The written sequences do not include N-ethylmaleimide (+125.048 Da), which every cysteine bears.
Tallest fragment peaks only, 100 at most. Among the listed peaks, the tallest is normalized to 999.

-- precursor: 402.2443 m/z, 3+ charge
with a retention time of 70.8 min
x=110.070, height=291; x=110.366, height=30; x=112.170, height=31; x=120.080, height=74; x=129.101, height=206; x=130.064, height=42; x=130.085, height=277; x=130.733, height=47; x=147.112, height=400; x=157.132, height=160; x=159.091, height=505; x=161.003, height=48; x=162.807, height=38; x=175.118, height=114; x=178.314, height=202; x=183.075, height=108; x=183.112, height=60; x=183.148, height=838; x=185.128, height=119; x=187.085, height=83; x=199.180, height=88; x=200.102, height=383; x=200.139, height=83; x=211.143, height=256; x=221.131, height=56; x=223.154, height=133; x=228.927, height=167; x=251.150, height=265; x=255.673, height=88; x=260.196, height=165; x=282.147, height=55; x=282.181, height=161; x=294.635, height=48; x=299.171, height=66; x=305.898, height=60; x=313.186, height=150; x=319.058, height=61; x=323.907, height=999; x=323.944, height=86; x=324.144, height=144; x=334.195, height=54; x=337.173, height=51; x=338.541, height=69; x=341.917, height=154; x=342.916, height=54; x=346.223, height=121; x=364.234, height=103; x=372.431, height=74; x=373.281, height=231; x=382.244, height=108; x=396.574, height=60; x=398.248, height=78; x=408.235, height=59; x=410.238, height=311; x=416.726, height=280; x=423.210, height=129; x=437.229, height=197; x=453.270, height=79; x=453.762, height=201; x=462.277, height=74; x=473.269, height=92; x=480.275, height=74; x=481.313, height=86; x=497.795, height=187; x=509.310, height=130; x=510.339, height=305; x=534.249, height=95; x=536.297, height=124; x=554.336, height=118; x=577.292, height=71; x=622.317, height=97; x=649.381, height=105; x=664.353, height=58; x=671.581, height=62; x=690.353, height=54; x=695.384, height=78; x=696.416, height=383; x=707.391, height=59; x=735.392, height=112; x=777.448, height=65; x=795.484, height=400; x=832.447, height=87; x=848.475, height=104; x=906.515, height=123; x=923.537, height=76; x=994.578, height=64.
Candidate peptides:
1. PLAQVWHLIK [very high, 99%]
PTMs: none
Precursor error: -1.4 ppm
Explained intensity: 67%
Bonds covered: 9 of 9
Cleavage: one end was not made by the enzyme
Peaks accounted for:
183.15 a2
159.09 W immonium
795.48 y6
147.11 y1
696.42 y5
200.10 internal-AQ
410.24 b4
510.34 y4
110.07 H immonium
416.73 b7++
130.09 y1-NH3
251.15 internal-HL
211.14 b2
373.28 y3
129.10 y1-H2O
453.76 y7-NH3++
437.23 internal-WHL
497.80 y8++
260.20 y2
282.18 b3
157.13 internal-LA-CO
313.19 internal-LAQ
324.14 internal-WH
223.15 internal-HL-CO
509.31 b5
423.21 internal-VWH
536.30 internal-VWHL
906.52 y7-NH3
185.13 internal-LA
554.34 y9++
382.24 a4
364.23 internal-HLI
473.27 b8++
255.67 y4++
832.45 b7
481.31 a5
398.25 y6++
695.38 b6
923.54 y7
462.28 y7++
299.17 internal-AQV
994.58 y8
396.57 precursor-NH3+++

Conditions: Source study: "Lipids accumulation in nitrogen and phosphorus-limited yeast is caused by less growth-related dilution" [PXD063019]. Species listed for the study: Yarrowia lipolytica and Rhodotorula toruloides. Recorded for this sample: strain: IFO0880; material: cells; method: label-free data-dependent acquisition, Orbitrap Fusion Lumos. The digestion used trypsin. The technique used to fragment the peptides was HCD.